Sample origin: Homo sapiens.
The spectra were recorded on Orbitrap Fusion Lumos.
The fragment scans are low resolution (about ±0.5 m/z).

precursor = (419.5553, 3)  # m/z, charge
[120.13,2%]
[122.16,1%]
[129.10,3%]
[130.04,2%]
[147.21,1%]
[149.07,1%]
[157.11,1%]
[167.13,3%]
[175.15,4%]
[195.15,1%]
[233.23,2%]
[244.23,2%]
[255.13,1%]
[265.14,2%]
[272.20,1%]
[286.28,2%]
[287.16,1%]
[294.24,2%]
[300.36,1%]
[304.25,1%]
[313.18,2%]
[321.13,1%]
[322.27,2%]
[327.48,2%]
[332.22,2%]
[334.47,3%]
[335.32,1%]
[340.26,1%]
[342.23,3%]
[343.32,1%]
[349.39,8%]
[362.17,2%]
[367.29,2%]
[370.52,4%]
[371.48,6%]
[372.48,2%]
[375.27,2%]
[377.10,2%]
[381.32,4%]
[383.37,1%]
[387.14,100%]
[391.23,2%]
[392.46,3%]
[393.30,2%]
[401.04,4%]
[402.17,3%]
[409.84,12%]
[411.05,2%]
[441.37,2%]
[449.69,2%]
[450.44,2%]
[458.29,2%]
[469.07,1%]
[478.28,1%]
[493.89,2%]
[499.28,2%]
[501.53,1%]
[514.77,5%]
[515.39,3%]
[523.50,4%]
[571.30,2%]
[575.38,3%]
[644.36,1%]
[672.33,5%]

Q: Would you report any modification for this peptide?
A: Yes, list phosphorylation on T7.

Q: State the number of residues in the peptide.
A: Its length is 9 residues.

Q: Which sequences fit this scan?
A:
#1 LRFKVET(ph)QR (0.85)
#2 other (0.15)

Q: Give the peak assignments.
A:
- precursor-H3PO4+++, 387.14
- y8-H3PO4+++, 349.39
- y8-H3PO4++, 523.50
- y1, 175.15
- y4-H3PO4, 515.39